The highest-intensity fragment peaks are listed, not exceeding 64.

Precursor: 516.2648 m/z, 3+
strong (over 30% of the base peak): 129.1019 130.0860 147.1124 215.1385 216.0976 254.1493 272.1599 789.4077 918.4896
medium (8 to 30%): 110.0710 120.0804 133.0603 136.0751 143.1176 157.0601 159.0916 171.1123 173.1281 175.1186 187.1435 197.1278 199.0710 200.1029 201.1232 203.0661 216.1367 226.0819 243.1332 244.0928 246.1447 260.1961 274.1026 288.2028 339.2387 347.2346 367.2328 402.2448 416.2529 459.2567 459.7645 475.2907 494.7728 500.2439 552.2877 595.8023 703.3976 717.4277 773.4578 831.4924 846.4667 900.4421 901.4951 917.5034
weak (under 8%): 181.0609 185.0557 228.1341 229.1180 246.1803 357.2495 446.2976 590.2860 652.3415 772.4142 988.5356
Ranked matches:
* NELSDAAENKGTAVK, very strong, 99%
Cleavages seen: 10 of 14
Observed mass: 1545.773 Da
Stretches of unproven order: N1-E2, N9-K10, G11-A13
Peak annotations: y(1) = 147.1124 | y(2) = 246.1803 | y(5) = 475.2907 | y(7) = 717.4277 | y(8) = 846.4667 | y(9) = 917.5034 | y(9)^2+ = 459.2567 | y(10) = 988.5356 | y(10)^2+ = 494.7728 | y(11)^2+ = 552.2877 | y(12)^2+ = 595.8023 | y(13)^2+ = 652.3415 | b(2) = 244.0928 | y(1)-H2O = 129.1019 | y(1)-NH3 = 130.0860 | y(4)-NH3^2+ = 201.1232 | b(2)-H2O = 226.0819 | a(2) = 216.0976 | internal TAV-H2O = 254.1493 | internal TAV = 272.1599 | internal SDA = 274.1026

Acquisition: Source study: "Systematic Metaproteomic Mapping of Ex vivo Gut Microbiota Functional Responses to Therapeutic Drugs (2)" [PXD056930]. Recorded for this sample: organism: human gut metagenome; material: feces (ex vivo cultured gut microbiota). Enzymatic digestion was performed using trypsin. Fragmentation by HCD; spectra measured on Orbitrap Exploris 480.